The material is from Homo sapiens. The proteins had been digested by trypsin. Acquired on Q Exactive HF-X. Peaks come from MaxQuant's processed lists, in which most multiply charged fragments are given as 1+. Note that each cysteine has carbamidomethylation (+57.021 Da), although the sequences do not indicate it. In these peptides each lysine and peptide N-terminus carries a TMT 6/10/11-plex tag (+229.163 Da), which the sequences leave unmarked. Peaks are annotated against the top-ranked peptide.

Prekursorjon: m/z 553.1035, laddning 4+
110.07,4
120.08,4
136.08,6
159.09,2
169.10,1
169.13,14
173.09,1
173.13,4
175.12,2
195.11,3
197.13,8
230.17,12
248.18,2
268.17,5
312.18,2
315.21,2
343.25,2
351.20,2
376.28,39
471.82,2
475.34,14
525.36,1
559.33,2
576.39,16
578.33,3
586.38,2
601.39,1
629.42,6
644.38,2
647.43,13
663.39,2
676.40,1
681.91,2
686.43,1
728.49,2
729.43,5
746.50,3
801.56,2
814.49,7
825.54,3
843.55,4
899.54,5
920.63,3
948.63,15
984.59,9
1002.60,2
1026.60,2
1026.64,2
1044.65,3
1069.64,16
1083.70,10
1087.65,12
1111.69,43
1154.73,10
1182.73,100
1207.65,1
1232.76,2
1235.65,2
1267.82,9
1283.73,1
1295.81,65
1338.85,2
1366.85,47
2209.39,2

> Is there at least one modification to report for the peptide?
Modifications to report: none.

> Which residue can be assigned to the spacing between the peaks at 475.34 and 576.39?
The observed gap, 101.05, agrees with the residue mass of threonine (T), 101.05.

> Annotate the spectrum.
immonium F at 120.08; immonium Y at 136.08; int(AP) at 169.10; int(PV-CO) at 169.13; int(AT) at 173.09; int(PV) at 197.13; tag ion at 230.17; int(APV) at 268.17; y4-H2O++ at 315.21; b1 at 343.25; y1 at 376.28; y2 at 475.34; y3 at 576.39; y4-H2O at 629.42; y4 at 647.43; y5-H2O at 728.49; y5 at 746.50; b3 at 801.56; y6-H2O at 825.54; y6 at 843.55; a4 at 920.63; b4 at 948.63; a5 at 1083.70; b5 at 1111.69; a6 at 1154.73; b6 at 1182.73; a7 at 1267.82; b7 at 1295.81; a8 at 1338.85; b8 at 1366.85; precursor at 2209.39

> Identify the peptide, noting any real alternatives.
IKTFYALAPVATVK, probability 0.99

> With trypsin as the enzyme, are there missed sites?
Uncut after K2; total 1.